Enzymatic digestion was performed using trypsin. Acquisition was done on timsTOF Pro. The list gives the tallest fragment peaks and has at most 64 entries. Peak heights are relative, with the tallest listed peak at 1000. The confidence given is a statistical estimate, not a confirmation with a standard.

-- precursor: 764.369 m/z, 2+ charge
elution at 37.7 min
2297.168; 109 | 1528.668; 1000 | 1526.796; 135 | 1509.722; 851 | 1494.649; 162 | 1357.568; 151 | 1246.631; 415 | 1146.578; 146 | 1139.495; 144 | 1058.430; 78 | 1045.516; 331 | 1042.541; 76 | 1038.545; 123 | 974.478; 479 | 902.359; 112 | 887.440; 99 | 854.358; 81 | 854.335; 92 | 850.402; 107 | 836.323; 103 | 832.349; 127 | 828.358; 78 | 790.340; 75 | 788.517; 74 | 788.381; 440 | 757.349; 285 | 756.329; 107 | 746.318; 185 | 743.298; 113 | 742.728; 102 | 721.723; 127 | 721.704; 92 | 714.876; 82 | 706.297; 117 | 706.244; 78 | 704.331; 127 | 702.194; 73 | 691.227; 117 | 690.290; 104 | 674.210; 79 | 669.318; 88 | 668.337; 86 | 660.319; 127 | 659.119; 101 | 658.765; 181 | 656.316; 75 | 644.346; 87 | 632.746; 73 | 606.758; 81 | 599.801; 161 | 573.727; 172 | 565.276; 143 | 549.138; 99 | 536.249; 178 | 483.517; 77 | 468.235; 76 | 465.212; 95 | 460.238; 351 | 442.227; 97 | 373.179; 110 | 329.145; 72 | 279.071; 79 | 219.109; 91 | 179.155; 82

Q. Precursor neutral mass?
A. Computed: 1526.723 Da. Method: (m/z − 1.00728) × 2.

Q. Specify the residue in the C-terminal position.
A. K = lysine.

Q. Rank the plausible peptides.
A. AFYTASVQAEPESK - very high

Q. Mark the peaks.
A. y4 at 460.238; y6 at 660.319; y7 at 788.381; y8 at 887.440; y9 at 974.478; y10 at 1045.516; y11 at 1146.578; b2 at 219.109; y4-H2O at 442.227; y11-NH3++ at 565.276; b4-H2O at 465.212; b5-H2O at 536.249; b8-H2O at 850.402; internal QAE at 329.145

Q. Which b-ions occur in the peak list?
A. b2.

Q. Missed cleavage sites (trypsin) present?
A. None were missed.